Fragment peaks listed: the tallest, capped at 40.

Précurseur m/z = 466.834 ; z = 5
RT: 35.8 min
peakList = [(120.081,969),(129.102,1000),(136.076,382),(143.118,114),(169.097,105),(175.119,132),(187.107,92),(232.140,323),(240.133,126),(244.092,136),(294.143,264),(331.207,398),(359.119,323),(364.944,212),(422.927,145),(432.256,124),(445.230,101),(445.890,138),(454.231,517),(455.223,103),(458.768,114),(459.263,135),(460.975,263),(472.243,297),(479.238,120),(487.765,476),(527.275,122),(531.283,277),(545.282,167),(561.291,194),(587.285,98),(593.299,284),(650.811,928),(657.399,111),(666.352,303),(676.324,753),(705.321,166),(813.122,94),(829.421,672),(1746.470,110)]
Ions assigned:
  175.12 y1+
  232.14 y2+
  331.21 y3+
  432.26 y4+
  561.29 y5+
  676.32 y6+
  459.26 y8++
  487.77 y9++
  531.28 y10++
  472.24 b4+
  240.13 b2-H2O+
  454.23 b4-H2O+
  479.24 b8-H2O++
  120.08 imm. F
  136.08 imm. Y
Proposed peptide: EKVDPKDYM(+15.99)FSGLKDETVGR (almost certain, 99%)
Intensity explained: 46% | Protein match: Protein XRP2 (RP2, O75695) | Species: Homo sapiens | Precursor neutral mass: 2329.134 Da | Order not shown by the fragments: E1-D4, P5-F10, L13-K14

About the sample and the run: Organism(s): Homo sapiens. The digesting enzyme was trypsin. How were the ions fragmented? By HCD.